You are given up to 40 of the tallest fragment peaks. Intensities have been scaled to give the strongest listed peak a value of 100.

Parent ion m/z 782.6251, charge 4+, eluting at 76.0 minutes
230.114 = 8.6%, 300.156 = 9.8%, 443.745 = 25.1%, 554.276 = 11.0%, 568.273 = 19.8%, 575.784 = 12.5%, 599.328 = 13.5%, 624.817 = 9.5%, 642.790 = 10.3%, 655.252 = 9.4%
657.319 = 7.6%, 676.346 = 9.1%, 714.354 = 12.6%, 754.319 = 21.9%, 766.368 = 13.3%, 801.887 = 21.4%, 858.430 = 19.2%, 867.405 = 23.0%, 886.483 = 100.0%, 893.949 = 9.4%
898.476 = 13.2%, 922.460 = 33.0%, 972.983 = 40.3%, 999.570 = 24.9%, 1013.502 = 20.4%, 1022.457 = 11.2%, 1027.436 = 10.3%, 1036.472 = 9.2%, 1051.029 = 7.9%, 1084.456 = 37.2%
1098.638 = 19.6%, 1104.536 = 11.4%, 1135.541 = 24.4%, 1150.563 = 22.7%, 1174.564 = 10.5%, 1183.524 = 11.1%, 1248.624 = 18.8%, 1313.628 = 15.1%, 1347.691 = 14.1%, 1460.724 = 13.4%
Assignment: DSHPM(ox)AVLC(cam)GVTGALAAFYHDALDVNNPR
Confidence: very strong
Mods: oxidation on M5 and carbamidomethylation on C9; Molecular formula: C135H207N39O43S2; Precursor mass error: +2.0 ppm; Cleavages seen: 17 of 28; Protein: Citrate synthase (GPY51_02795, A0A6L9JJ64); Protein positions: 128-156; Protein's organism: Photorhabdus laumondii; Neutral mass: 3126.471 Da; Residues the ladder does not order: D1-A6, A17-F18, A22-L23, V25-R29
Peaks accounted for: 230.114 (int. TGA), 300.156 (int. DAL), 575.784 (y10++), 599.328 (y5+), 642.790 (b12++), 655.252 (b6+), 657.319 (y11++), 714.354 (y6+), 754.319 (b7+), 766.368 (y13++), 801.887 (y14++), 858.430 (y15++), 867.405 (b8+), 893.949 (y16++), 898.476 (y8+), 922.460 (y17++), 972.983 (y18++), 1013.502 (y9+), 1027.436 (b9+), 1051.029 (y20++), 1084.456 (b10+), 1150.563 (y10+), 1183.524 (b11+), 1313.628 (y11+)

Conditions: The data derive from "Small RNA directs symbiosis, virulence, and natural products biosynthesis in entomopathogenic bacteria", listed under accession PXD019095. Sample from Photorhabdus laumondii. Proteins were cut into peptides with trypsin. Data acquired on Q Exactive.